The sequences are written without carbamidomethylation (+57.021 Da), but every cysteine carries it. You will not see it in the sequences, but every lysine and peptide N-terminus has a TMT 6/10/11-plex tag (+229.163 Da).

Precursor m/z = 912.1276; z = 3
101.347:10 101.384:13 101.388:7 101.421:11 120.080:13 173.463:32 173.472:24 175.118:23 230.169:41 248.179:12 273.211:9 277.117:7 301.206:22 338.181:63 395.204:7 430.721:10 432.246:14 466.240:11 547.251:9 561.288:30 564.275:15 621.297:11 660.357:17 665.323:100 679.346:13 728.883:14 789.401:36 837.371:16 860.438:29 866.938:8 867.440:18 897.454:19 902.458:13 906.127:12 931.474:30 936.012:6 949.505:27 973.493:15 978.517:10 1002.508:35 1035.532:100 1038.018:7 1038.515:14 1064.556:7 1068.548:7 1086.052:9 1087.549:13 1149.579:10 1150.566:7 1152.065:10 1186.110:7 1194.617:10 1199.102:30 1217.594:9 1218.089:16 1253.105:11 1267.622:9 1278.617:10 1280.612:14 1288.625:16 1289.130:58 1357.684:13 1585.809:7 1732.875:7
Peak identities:
175.118 → y1 +R
338.181 → y2 +Y
564.275 → y4 +PE
665.323 → y5 +T
837.371 → y7 +GD
1194.617 → y8 +K
1357.684 → y9 +Y
679.346 → y9++
728.883 → y10++ +V
1585.809 → y11 +E
1732.875 → y12 +F
866.938 → y12++
902.458 → y13++ +A
973.493 → y15++ +AA
1038.018 → y16++ +E
1087.549 → y17++ +V
1152.065 → y18++ +E
1217.594 → y19++ +M
301.206 → b1 +A
432.246 → b2 +M
561.288 → b3 +E
660.357 → b4 +V
789.401 → b5 +E
860.438 → b6 +A
931.474 → b7 +A
1002.508 → b8 +A
1149.579 → b9 +F
1278.617 → b10 +E
949.505 → b13++ +VYK
1035.532 → b15++ +GD
1086.052 → b16++ +T
1199.102 → b18++ +PE
547.251 → y4-NH3
273.211 → a1
906.127 → p-H2O+++
277.117 → internal-FE
120.080 → imm. F
230.169 → cleaved tag
1038.515 → y16++ isotope
1218.089 → y19++ isotope
Peptide: AMEVEAAAFEVYKGDTPEYR
Conf.: 0.99
Not ruled out: nothing close
Modifications: only the fixed ones | Molecular formula: C117[13C]8H190N26[15N]2O38S | Explained intensity: 72% | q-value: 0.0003 | Protein's organism: Chaetomium thermophilum | Precursor neutral mass: 2733.361 Da

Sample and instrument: The sample analysed here came from Thermochaetoides thermophila. Conditions of this sample: strain: CGMCC 3.17990; material: mycelium; medium: CCM medium; time: 3 days growth; temperature: 30, 50 and 55 °C mixed in one TMT set; fraction: 11. The protein sample was treated with trypsin for digestion. Mass spectrometer: Q Exactive Plus. Fragmentation method: HCD.